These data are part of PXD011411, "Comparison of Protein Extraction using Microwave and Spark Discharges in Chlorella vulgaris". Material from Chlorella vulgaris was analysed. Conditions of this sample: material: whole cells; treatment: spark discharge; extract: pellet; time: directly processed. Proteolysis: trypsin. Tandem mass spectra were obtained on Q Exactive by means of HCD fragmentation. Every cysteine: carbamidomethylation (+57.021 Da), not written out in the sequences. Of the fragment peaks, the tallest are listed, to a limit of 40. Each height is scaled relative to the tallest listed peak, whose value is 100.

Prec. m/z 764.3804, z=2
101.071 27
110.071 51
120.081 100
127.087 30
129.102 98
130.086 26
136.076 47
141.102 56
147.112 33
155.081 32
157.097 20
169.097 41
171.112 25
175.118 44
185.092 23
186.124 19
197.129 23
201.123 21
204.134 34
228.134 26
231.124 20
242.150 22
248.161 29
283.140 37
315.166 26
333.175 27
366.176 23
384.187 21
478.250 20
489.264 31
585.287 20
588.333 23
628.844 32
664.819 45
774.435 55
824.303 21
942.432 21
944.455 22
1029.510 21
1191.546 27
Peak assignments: 129.102: y1-H2O, 110.071: Imm-H, 664.819: y11^2, 147.112: y1, 248.161: y2, 1191.546: y10, 101.071: Imm-Q, 130.086: y1-NH3, 478.250: y4
Top hit: AKHNVQEGWTETK 0.90
Molecular formula: C66H102N20O22; Theoretical neutral mass: 1526.7478 Da; Matched intensity: 27%; Cleavages seen: 5 of 12; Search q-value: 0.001; Measured neutral mass: 1526.746 Da; Stretches of unproven order: A1-K2, N4-W9, T10-E11